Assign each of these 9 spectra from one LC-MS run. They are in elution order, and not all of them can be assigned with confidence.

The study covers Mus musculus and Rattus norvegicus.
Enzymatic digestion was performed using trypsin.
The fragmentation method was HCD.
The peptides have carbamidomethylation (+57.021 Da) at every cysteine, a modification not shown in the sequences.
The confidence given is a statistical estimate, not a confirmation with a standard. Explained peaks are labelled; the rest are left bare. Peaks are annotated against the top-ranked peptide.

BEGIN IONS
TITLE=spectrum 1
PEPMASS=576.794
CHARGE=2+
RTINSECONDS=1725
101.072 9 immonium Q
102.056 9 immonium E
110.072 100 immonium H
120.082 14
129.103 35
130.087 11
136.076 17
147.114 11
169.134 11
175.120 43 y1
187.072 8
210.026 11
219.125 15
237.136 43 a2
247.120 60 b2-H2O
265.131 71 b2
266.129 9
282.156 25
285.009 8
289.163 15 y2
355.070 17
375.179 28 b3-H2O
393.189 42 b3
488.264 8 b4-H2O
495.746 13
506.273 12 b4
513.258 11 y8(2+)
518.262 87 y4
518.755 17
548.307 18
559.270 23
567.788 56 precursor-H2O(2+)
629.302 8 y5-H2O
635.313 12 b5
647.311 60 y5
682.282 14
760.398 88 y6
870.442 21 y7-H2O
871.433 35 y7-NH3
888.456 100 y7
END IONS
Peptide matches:
* [Formyl]-VHQLETQNR - 90%
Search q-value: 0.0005
Residues the ladder does not order: T6-Q7

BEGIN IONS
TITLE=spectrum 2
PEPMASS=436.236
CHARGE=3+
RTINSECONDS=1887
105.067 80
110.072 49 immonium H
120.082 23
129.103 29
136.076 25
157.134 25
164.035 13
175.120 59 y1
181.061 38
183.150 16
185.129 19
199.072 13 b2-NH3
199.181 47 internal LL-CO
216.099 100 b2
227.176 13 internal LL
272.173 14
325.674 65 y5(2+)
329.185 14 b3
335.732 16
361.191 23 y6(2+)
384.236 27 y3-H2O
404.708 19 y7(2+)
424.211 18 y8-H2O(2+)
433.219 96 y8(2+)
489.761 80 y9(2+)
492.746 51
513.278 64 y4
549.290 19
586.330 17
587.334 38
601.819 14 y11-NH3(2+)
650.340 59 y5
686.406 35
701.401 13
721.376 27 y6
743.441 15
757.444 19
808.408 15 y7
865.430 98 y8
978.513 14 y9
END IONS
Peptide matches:
* SQLLGSAHE[Dehydrated]VQR - 55%

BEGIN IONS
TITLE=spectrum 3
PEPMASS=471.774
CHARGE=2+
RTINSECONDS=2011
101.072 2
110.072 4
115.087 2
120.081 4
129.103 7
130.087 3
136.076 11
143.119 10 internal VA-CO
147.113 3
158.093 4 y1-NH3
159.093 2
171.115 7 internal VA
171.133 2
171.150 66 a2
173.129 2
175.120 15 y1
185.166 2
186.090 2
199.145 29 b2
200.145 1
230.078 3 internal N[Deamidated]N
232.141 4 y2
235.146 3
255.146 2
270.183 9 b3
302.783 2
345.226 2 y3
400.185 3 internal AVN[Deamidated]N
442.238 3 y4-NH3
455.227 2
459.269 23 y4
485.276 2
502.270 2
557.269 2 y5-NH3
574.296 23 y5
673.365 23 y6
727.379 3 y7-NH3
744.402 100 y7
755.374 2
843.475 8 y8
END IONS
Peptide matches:
* VVAVN[Deamidated]NIGR - 99%
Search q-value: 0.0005
Residues the ladder does not order: none

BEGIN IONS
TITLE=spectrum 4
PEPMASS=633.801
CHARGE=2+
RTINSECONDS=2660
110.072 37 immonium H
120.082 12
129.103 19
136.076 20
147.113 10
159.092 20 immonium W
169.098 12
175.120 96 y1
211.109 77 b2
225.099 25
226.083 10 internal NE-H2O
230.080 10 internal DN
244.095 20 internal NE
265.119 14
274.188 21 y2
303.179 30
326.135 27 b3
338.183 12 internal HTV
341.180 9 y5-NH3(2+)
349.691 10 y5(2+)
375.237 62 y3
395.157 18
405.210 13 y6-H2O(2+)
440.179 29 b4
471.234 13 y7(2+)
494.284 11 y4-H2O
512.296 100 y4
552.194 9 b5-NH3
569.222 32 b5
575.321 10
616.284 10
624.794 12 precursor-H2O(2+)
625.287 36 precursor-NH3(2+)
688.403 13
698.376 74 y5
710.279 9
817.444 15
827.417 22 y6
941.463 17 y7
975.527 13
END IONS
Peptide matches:
* LN[Ammonia-loss]DNEWHTVR - 75%

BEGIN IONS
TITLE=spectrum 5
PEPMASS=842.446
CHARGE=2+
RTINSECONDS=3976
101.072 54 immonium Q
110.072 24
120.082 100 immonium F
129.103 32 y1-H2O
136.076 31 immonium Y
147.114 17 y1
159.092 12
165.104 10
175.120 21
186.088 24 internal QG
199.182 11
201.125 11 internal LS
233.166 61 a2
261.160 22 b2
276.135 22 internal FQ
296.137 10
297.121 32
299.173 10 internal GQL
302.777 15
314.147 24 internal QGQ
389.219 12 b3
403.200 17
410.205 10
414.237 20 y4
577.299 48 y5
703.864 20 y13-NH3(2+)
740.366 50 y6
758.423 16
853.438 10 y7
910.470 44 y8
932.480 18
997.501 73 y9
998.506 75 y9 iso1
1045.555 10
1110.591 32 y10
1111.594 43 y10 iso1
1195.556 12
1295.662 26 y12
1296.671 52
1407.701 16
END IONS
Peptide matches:
* LFQGQLSGLYYD[Dehydrated]GLK - 85%
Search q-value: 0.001
Residues the ladder does not order: L1-F2, G4-Q5, D12-L14

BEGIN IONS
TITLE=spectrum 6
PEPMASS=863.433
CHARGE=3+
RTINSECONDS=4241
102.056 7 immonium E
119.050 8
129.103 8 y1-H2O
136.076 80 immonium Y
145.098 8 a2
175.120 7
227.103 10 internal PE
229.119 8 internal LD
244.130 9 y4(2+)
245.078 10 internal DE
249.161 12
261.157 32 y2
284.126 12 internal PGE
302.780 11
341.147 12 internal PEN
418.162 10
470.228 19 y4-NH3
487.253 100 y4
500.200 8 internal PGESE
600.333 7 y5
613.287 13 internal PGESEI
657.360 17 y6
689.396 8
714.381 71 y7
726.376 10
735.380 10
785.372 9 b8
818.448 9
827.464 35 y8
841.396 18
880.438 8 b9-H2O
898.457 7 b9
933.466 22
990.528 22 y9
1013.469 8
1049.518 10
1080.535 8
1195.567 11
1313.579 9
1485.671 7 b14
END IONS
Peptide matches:
* TAPGESEILDLDDELYLGGLPENK - 90%
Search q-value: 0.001
Peptide ends: one end was not made by the enzyme
Residues the ladder does not order: T1-I8, D10-E14, P21-E22, N23-K24

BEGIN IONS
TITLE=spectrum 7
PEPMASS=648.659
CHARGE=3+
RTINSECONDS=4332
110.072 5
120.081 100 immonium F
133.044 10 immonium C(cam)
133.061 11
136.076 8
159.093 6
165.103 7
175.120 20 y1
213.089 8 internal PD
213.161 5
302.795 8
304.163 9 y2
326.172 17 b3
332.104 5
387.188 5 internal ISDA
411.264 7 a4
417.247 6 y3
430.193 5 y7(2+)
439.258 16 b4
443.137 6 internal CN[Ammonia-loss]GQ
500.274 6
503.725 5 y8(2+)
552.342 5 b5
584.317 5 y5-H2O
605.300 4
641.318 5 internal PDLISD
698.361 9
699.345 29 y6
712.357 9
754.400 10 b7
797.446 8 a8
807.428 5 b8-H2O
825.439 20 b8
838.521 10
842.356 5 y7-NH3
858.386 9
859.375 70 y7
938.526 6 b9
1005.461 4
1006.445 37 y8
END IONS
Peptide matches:
* LPDLISDALFCN[Ammonia-loss]GQIER - 55%
* LPDLISDALFCNGQ[Ammonia-loss]IER - 20%
The doubt is over which residue is modified.

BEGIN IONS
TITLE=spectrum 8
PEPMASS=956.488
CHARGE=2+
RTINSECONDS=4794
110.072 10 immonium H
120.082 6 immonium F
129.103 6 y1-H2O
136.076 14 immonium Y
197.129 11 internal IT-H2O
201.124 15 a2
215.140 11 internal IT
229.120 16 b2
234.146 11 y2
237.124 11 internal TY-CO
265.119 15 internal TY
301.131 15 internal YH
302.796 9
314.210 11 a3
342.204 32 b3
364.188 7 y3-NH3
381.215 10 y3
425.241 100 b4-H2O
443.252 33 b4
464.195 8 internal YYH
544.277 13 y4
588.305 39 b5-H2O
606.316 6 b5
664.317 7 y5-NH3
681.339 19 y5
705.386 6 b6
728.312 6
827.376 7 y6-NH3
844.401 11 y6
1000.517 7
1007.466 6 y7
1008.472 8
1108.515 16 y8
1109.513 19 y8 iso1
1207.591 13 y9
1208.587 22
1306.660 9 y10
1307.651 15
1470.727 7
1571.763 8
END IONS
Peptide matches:
* [Formyl]-SIITYVVTYYHYFSK - 85%
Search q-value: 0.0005
Residues the ladder does not order: S1-I2, S14-K15

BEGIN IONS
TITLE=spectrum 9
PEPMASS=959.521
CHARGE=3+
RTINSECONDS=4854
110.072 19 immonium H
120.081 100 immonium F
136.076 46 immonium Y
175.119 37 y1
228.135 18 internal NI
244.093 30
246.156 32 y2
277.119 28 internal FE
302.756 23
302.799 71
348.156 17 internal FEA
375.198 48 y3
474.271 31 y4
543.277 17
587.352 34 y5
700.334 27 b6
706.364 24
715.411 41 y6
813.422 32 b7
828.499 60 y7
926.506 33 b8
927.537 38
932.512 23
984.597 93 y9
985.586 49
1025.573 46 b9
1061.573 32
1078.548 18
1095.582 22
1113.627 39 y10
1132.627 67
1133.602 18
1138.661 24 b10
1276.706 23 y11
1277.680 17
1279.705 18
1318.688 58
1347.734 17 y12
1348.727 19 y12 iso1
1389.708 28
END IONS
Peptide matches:
* TYNIHALLVIGGFEAYEGVLQLVEAR with an M+1 precursor - 99%
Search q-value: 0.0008
Residues the ladder does not order: T1-A6, G11-E14, G18-V19